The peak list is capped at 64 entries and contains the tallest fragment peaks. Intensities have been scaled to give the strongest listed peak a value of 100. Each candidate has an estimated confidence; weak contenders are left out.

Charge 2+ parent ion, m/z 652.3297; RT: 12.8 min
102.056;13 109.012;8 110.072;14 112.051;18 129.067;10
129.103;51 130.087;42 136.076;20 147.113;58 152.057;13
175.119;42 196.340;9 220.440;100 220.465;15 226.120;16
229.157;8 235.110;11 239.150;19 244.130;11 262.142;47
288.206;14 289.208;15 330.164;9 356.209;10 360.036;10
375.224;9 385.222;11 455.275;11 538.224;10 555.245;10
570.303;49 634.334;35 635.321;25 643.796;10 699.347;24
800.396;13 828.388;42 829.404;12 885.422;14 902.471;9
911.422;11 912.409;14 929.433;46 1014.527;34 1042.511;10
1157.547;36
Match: RAQVDEETLDK (confidence 99%)
PTMs: none | Formula: C53H90N16O22 | Mass error: +2.5 ppm | Bonds covered: 8 of 10 | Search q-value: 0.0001 | From protein: Tryptophan--tRNA ligase, cytoplasmic (WRS1, Q12109) | Protein's organism: Saccharomyces cerevisiae
Ions assigned:
102.056;13 [imm(E)] 109.012;8 [?] 110.072;14 [?] 112.051;18 [?] 129.067;10 [?]
129.103;51 [y1-H2O+] 130.087;42 [y1-NH3+] 136.076;20 [?] 147.113;58 [y1+] 152.057;13 [?]
175.119;42 [?] 196.340;9 [?] 220.440;100 [?] 220.465;15 [?] 226.120;16 [?]
229.157;8 [?] 235.110;11 [?] 239.150;19 [?] 244.130;11 [y2-H2O+] 262.142;47 [y2+]
288.206;14 [?] 289.208;15 [?] 330.164;9 [?] 356.209;10 [b3+] 360.036;10 [?]
375.224;9 [y3+] 385.222;11 [?] 455.275;11 [b4+] 538.224;10 [?] 555.245;10 [?]
570.303;49 [b5+] 634.334;35 [?] 635.321;25 [?] 643.796;10 [?] 699.347;24 [b6+]
800.396;13 [a7+] 828.388;42 [b7+] 829.404;12 [?] 885.422;14 [?] 902.471;9 [?]
911.422;11 [b8-H2O+] 912.409;14 [b8-NH3+] 929.433;46 [b8+] 1014.527;34 [a9+] 1042.511;10 [b9+]
1157.547;36 [b10+]

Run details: Origin (species): Saccharomyces cerevisiae. The proteins were cleaved with trypsin. Instrument used: Q Exactive HF. Fragmentation used: HCD.